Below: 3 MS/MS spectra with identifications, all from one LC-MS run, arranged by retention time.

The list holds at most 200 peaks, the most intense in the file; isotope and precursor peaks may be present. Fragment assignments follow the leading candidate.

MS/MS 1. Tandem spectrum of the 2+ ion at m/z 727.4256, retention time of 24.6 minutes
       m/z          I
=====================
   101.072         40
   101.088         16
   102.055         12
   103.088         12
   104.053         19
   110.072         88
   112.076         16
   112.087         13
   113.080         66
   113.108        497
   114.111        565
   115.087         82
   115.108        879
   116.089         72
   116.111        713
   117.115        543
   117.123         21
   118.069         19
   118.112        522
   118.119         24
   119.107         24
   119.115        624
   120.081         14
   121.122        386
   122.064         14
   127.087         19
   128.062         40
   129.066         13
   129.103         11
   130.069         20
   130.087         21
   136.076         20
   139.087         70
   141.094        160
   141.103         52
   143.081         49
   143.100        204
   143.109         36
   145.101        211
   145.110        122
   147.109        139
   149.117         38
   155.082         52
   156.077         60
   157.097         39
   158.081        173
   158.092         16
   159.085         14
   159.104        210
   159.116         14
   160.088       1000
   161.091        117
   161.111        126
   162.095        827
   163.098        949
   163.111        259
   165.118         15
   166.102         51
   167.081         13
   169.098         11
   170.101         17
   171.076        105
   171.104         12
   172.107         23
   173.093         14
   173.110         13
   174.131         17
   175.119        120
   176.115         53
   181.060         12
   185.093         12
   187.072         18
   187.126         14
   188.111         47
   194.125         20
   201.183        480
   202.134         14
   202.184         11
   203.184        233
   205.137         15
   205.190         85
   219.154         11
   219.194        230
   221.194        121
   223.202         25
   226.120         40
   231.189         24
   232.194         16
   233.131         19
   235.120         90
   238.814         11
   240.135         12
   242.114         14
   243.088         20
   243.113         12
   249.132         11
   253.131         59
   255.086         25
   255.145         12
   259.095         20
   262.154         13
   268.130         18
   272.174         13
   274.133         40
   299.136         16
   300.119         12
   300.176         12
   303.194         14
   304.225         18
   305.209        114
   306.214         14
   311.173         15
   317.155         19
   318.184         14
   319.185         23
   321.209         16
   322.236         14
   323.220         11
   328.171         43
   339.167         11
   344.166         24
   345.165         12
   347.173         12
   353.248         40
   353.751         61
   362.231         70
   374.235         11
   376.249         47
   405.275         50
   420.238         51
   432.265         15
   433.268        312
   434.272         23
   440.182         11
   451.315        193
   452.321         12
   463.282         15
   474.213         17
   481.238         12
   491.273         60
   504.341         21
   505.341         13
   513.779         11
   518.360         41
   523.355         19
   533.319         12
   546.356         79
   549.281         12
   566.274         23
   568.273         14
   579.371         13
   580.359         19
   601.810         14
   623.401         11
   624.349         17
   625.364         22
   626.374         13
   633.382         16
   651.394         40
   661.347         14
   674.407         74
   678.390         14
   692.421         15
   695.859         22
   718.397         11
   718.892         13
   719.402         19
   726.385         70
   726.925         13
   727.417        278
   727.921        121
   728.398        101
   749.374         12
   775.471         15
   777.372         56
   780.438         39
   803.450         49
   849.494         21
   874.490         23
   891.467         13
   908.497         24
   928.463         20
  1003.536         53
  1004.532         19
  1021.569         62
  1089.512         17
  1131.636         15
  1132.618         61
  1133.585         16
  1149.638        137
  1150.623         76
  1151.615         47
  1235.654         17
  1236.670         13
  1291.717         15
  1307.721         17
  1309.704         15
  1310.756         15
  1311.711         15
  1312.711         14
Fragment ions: immonium Q 101.072, immonium E 102.055, tag reporter 113.108, tag reporter 114.111, tag reporter 115.108, tag reporter 116.111, tag reporter 117.115, tag reporter 117.123, tag reporter 118.112, tag reporter 118.119, tag reporter 119.107, tag reporter 119.115, tag reporter 121.122, cleaved tag 305.209, cleaved tag iso1 306.214, a1 405.275, b1 433.268, b1 iso1 434.272, y1 451.315, y1 iso1 452.321, a2 518.360, b2 546.356, y2 580.359, y3-H2O 633.382, y3 651.394, b3 674.407, y4 780.438, b4 803.450, b5 874.490, y5-NH3 891.467, y5 908.497, b6 1003.536, b6 iso1 1004.532, y6 1021.569
Possible identities:
  [iTRAQ8plex]-QLQEAEK[iTRAQ8plex] - 0.90
Modifications: an iTRAQ 8-plex tag on the N-terminus and an iTRAQ 8-plex tag on K7 | Protein: Laminin subunit gamma-1 (LAMC1, P11047)

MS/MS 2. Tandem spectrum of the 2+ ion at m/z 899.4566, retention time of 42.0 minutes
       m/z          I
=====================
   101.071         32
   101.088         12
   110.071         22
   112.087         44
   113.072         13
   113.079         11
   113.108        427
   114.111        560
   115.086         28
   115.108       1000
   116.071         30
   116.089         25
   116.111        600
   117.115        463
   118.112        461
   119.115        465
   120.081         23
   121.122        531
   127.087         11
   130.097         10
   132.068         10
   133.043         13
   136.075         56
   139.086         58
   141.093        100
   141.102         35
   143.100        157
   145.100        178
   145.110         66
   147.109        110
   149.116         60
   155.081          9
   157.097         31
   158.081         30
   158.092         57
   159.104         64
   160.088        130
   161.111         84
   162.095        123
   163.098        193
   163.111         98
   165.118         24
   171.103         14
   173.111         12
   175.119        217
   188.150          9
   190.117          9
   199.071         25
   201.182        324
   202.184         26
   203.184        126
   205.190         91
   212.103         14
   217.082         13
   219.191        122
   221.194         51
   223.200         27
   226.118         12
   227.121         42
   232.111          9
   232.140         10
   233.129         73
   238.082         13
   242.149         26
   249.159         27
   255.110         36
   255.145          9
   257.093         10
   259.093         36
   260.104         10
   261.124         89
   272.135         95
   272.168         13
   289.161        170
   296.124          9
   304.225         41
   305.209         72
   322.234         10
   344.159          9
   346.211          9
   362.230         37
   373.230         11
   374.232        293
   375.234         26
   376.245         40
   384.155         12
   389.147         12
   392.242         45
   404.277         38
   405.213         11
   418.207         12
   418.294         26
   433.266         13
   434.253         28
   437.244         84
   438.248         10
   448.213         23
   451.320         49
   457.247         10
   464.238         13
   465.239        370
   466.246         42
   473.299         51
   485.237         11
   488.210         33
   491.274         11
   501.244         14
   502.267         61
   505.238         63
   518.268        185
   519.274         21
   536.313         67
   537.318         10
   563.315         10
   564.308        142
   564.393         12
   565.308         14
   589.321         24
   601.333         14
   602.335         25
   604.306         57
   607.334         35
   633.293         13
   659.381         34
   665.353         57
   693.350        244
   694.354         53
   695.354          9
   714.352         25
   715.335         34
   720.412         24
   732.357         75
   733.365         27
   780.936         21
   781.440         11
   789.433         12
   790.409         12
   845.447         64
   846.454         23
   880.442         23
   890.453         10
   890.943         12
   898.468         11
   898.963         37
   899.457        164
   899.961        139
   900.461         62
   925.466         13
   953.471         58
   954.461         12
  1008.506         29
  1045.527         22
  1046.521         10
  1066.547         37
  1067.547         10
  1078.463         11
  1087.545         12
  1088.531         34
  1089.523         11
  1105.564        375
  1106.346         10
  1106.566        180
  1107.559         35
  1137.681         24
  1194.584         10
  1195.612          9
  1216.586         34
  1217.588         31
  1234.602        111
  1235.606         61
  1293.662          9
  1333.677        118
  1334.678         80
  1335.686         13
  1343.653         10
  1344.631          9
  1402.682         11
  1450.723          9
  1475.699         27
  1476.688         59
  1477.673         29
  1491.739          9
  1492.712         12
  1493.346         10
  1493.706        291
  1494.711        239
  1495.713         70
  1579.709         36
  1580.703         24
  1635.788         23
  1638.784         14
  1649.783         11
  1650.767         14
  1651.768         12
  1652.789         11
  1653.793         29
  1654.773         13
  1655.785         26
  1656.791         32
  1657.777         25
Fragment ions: immonium Q 101.071, immonium R-NH3 112.087, tag reporter 113.108, tag reporter 114.111, tag reporter 115.108, tag reporter 116.111, tag reporter 117.115, tag reporter 118.112, tag reporter 119.115, tag reporter 121.122, immonium C(cam) 133.043, immonium Y 136.075, y1-NH3 158.092, y1 175.119, y2-NH3 272.135, y2 289.161, int(YIQ) 405.213, y3 418.207, a1 437.244, a1 iso1 438.248, b1 465.239, b1 iso1 466.246, y4-NH3 488.210, int(PYIQ) 502.267, y4 505.238, a2 536.313, a2 iso1 537.318, b2 564.308, b2 iso1 565.308, int(PYIQV) 601.333, y5 604.306, a3 665.353, b3 693.350, b3 iso1 694.354, b3 iso2 695.354, y6-H2O 714.352, y6-NH3 715.335, y6 732.357, y6 iso1 733.365, b4 790.409, y7 845.447, y7 iso1 846.454, precursor-H2O^2 890.453, precursor-NH3^2 890.943, precursor^2 899.457, precursor^2 iso1 899.961, precursor^2 iso2 900.461, b5 953.471, y8 1008.506, b6 1066.547, b6 iso1 1067.547, y9-H2O 1087.545, y9-NH3 1088.531, y9 1105.564, y9 iso1 1106.566, y10-H2O 1216.586, y10-H2O iso1 1217.588, y10 1234.602, y10 iso1 1235.606, b8 1293.662, y11 1333.677, y11 iso1 1334.678, y11 iso2 1335.686, b10-H2O 1491.739, b10-NH3 1492.712
Possible identities:
  [iTRAQ8plex]-C[Carbamidomethyl]VEPYIQVSENR - 0.99
Modifications: an iTRAQ 8-plex tag on the N-terminus and carbamidomethylation on C1 | Protein: EGF-containing fibulin-like extracellular matrix protein 2 (EFEMP2, O95967)

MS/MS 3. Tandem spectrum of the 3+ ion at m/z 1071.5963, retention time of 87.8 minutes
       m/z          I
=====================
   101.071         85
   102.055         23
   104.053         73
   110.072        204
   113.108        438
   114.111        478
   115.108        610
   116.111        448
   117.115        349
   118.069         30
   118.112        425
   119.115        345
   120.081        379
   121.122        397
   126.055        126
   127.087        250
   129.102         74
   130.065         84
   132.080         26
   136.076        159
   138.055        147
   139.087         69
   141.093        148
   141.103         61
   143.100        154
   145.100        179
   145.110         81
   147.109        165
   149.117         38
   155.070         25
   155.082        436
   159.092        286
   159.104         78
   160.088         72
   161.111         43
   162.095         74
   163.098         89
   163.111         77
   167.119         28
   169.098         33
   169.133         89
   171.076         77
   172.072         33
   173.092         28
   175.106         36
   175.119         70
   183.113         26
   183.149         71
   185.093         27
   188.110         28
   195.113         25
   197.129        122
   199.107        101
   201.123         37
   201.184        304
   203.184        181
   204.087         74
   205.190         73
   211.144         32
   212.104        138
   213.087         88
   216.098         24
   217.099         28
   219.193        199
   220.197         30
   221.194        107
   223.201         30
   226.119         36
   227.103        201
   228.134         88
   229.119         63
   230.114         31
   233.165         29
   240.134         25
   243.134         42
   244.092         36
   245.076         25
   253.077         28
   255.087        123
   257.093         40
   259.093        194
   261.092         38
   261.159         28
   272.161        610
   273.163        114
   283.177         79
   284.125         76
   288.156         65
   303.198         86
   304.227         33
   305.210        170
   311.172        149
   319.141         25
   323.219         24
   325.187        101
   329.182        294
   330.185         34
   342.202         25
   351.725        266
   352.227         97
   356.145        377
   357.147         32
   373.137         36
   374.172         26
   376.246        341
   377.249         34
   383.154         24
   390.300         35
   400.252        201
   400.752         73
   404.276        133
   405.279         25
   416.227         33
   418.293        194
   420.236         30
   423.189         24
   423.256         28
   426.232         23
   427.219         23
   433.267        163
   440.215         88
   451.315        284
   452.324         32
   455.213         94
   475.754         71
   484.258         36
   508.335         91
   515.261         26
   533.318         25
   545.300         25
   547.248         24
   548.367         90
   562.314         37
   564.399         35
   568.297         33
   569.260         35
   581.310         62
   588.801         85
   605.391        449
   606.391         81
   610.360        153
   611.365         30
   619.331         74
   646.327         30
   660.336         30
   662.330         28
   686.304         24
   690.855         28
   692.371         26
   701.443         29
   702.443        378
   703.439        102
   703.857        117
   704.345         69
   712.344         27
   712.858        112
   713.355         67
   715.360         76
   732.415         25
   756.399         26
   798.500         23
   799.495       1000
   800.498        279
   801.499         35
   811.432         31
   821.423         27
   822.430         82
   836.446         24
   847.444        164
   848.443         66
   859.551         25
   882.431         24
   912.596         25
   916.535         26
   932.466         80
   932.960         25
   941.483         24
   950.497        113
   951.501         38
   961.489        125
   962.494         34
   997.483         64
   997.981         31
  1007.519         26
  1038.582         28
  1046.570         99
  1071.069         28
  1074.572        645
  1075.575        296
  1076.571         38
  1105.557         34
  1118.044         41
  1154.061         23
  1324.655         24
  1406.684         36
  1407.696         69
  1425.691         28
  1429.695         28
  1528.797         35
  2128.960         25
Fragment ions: immonium Q 101.071, immonium E 102.055, tag reporter 113.108, tag reporter 114.111, tag reporter 115.108, tag reporter 116.111, tag reporter 117.115, tag reporter 118.112, tag reporter 119.115, tag reporter 121.122, int(GGL) 228.134, y3^2 303.198, cleaved tag 305.210, int(FGN) 319.141, int(GGLP) 325.187, int(EVL) 342.202, y4^2 351.725, y4^2 iso1 352.227, int(PEE) 356.145, int(PEE) iso1 357.147, y5^2 400.252, y5^2 iso1 400.752, b1 433.267, y1 451.315, int(PEEV) 455.213, y2 508.335, b2 562.314, int(PEEVL) 568.297, y3 605.391, y3 iso1 606.391, b3 619.331, y4 702.443, int(PEEVLF) 715.360, b4 732.415, y5 799.495, y5 iso1 800.498, y5 iso2 801.499, b5 847.444, b5 iso1 848.443, b7 961.489, b7 iso1 962.494, a8 1046.570, b8 1074.572, b8 iso1 1075.575, b8 iso2 1076.571, b11 1429.695, b12 1528.797
Possible identities:
  [iTRAQ8plex]-QEGLDGGLPEEVLFGNLDLLPPPGK[iTRAQ8plex] - 0.90
Modifications: an iTRAQ 8-plex tag on the N-terminus and an iTRAQ 8-plex tag on K25 | Protein: Cell cycle and apoptosis regulator protein 2 (CCAR2, Q8N163)

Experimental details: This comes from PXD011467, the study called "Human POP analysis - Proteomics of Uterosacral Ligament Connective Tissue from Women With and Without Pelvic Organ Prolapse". Origin (species): Homo sapiens. Sample details: material: uterosacral ligament connective tissue. Enzyme: trypsin. Recorded on Q Exactive.